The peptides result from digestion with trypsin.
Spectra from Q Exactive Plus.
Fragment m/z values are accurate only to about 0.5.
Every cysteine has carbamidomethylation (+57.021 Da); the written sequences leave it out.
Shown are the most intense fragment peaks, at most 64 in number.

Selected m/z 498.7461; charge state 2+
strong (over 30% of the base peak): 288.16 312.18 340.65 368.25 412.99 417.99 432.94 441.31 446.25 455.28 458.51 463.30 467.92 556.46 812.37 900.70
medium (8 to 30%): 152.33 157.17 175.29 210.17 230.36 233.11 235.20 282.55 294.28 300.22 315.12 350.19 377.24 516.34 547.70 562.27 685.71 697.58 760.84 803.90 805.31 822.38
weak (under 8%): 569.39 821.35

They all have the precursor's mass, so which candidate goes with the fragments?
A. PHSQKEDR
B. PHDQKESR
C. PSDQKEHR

C: PSDQKEHR. Ion matches (b and y): 4 for A, 5 for B and 10 for C.

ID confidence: near certain
Matched peaks: 441.31 [y3], 312.18 [y2], 556.46 [b5], 812.37 [y6], 300.22 [b3], 822.38 [b7], 294.28 [y2-H2O], 805.31 [b7-NH3], 175.29 [y1], 157.17 [a2 or y1-H2O], 697.58 [y5], 569.39 [y4]